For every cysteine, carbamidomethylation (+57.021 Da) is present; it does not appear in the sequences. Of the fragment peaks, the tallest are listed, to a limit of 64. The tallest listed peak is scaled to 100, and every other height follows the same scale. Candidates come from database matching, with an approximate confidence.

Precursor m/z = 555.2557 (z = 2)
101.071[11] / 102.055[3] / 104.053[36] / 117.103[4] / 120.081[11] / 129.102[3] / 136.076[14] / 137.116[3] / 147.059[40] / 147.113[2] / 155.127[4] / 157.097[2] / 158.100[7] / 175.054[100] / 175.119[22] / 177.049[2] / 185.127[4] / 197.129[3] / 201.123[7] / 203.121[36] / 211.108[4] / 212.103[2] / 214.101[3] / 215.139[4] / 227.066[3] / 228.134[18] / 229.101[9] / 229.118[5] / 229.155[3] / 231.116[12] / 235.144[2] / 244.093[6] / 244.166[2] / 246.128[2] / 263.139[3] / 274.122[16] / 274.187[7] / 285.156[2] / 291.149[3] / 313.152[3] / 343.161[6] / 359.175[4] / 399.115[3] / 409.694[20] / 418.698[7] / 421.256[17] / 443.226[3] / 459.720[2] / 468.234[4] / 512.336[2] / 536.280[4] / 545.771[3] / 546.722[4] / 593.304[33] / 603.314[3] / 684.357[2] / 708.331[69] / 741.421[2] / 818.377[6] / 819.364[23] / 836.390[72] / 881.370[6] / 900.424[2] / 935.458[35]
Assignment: [Carbamyl]-MVQDGDFVR
Estimated confidence: 99%
Competing matches: none found
Modified residues: carbamylation on the N-terminus; Chemical formula: C46H72N14O16S; Monoisotopic mass: 1108.4971 Da; Explained intensity: 75%; Protein: Peptidyl-prolyl cis-trans isomerase FKBP10 (FKBP10, Q96AY3); Protein's organism: Homo sapiens; Observed mass: 1108.497 Da
Explained peaks: b1 (175.05); y7 (836.39); y6 (708.33); a1 (147.06); imm. M (104.05); y8 (935.46); y5 (593.30); y7-NH3 (819.36); y1 (175.12); y7-H2O^2 (409.69); internal VQ (228.13); y3 (421.26); b2 (274.12); imm. Q (101.07); imm. F (120.08); y2 (274.19); y7^2 (418.70); y7-H2O (818.38); internal VQD (343.16); internal QD (244.09); y8^2 (468.23); y4 (536.28); y8-NH3^2 (459.72); a2 (246.13)

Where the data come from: Sample origin: Homo sapiens. Sample details: material: cells; strain: 143B.TK- and its rho0 derivative (mixed); method: SILAC labelling, Q Exactive; silac mix: rho0 cells versus parental 143B.TK- cells. Proteolytic enzyme: trypsin. Ions fragmented via HCD.